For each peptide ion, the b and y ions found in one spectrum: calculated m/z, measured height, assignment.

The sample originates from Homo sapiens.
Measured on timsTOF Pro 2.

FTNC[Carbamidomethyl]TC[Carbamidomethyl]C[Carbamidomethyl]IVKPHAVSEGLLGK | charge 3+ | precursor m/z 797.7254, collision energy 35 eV
- 249.123|0.840 (b2)
- 487.324|0.545 (y5)
- 523.197|0.635 (b4)
- 554.311|0.833 (y11++)
- 618.359|0.910 (y12++)
- 703.398|0.532 (y7)
- 724.435|0.269 (y14++)
- 759.836|0.596 (b12++)
- 802.467|0.314 (y8)
- 804.451|0.673 (y15++)
- 844.889|0.276 (b14++)
- 873.504|0.481 (y9)
- 884.466|0.603 (y16++)
- 934.990|0.750 (y17++)
- 944.306|0.429 (b7)
- 1010.563|0.436 (y10)
- 1015.005|0.340 (y18++)
- 1037.979|0.321 (b18++)
- 1057.390|0.378 (b8)
- 1072.026|1.000 (y19++)
- 1094.521|0.705 (b19++)
- 1107.616|0.385 (y11)
- 1123.032|0.654 (b20++)
- 1156.458|0.481 (b9)
- 1334.779|0.686 (y13)

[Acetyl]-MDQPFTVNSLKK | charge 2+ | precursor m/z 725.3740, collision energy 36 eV
- 289.085|0.983 (b2)
- 589.367|0.262 (y5)
- 688.435|1.000 (y6)
- 789.483|0.565 (y7)
- 936.551|0.402 (y8)
- 1033.604|0.803 (y9)
- 1276.690|0.508 (y11)
- 1303.635|0.394 (b11)

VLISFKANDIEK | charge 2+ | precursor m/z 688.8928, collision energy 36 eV
- 213.160|0.712 (b2)
- 276.155|0.727 (y2)
- 326.244|0.361 (b3)
- 389.239|1.000 (y3)
- 413.276|0.698 (b4)
- 504.266|0.215 (y4)
- 560.344|0.263 (b5)
- 618.309|0.708 (y5)
- 688.439|0.517 (b6)
- 689.346|0.605 (y6)
- 759.476|0.166 (b7)
- 817.441|0.380 (y7)
- 964.510|0.502 (y8)
- 988.546|0.278 (b9)
- 1051.542|0.049 (y9)
- 1101.630|0.122 (b10)
- 1164.626|0.537 (y10)
- 1230.673|0.375 (b11)
- 1277.710|0.215 (y11)

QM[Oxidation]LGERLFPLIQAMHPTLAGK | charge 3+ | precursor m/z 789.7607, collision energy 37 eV
- 362.211|0.208 (y7++)
- 586.356|0.808 (y6)
- 601.324|0.760 (b10++)
- 688.890|0.520 (y13++)
- 723.415|0.440 (y7)
- 731.350|0.584 (b6)
- 844.435|0.536 (b7)
- 854.455|0.480 (y8)
- 925.492|0.696 (y9)
- 990.048|1.000 (y18++)
- 990.513|0.832 (b17++)
- 1166.635|0.504 (y11)
- 1376.772|0.424 (y13)
- 1523.840|0.072 (y14)

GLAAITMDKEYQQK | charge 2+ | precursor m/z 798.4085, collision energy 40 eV
- 242.150|1.000 (b3)
- 275.171|0.828 (y2)
- 313.187|0.918 (b4)
- 403.230|0.721 (y3)
- 426.271|0.533 (b5)
- 527.319|0.631 (b6)
- 566.293|0.828 (y4)
- 658.359|0.680 (b7)
- 695.336|0.902 (y5)
- 823.431|0.910 (y6)
- 938.458|0.524 (y7)
- 1030.524|0.074 (b10)
- 1069.498|0.558 (y8)
- 1170.546|0.918 (y9)
- 1193.587|0.353 (b11)
- 1283.630|0.803 (y10)
- 1321.646|0.467 (b12)
- 1354.667|0.910 (y11)
- 1425.704|0.549 (y12)
- 1449.704|0.377 (b13)

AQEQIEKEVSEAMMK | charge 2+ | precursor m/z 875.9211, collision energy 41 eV
- 329.146|0.602 (b3)
- 457.204|1.000 (b4)
- 696.305|0.807 (y6)
- 1055.537|0.705 (b9)
- 1142.569|0.273 (b10)

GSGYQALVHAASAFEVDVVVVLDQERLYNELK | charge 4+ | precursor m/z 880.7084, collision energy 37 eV
- 365.146|0.445 (b4)
- 457.230|0.585 (b9++)
- 492.749|0.415 (b10++)
- 493.204|1.000 (b5)
- 528.267|0.232 (b11++)
- 564.241|0.537 (b6)
- 571.783|0.061 (b12++)
- 607.302|0.305 (b13++)
- 654.333|0.726 (y10++)
- 677.325|0.390 (b7)
- 745.357|0.708 (b15++)
- 760.409|0.671 (y12++)
- 776.394|0.396 (b8)
- 794.891|0.695 (b16++)
- 809.944|0.518 (y13++)
- 852.405|0.799 (b17++)
- 859.478|0.671 (y14++)
- 909.012|0.665 (y15++)
- 935.531|0.573 (y7)
- 951.473|0.317 (b19++)
- 966.525|0.634 (y16++)
- 1001.007|0.482 (b20++)
- 1016.060|0.506 (y17++)
- 1055.527|0.372 (b11)
- 1064.573|0.726 (y8)
- 1080.581|0.567 (y18++)
- 1154.115|0.494 (y19++)
- 1189.634|0.354 (y20++)
- 1213.596|0.244 (b13)
- 1233.150|0.530 (y21++)
- 1268.668|0.366 (y22++)
- 1304.187|0.427 (y23++)
- 1372.716|0.335 (y24++)
- 1489.707|0.256 (b15)

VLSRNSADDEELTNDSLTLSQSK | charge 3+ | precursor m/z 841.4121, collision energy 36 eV
- 489.759|0.884 (y9++)
- 562.320|0.302 (y5)
- 597.304|0.930 (y11++)
- 608.776|1.000 (b11++)
- 663.367|0.504 (y6)
- 665.318|0.287 (b12++)
- 715.842|0.481 (b13++)
- 830.376|0.597 (b15++)
- 840.402|0.582 (y15++)
- 843.432|0.504 (b8)
- 930.435|0.589 (b17++)
- 978.510|0.674 (y9)
- 980.958|0.752 (b18++)
- 1092.553|0.713 (y10)
- 1193.601|0.899 (y11)
- 1216.544|0.450 (b11)
- 1435.728|0.194 (y13)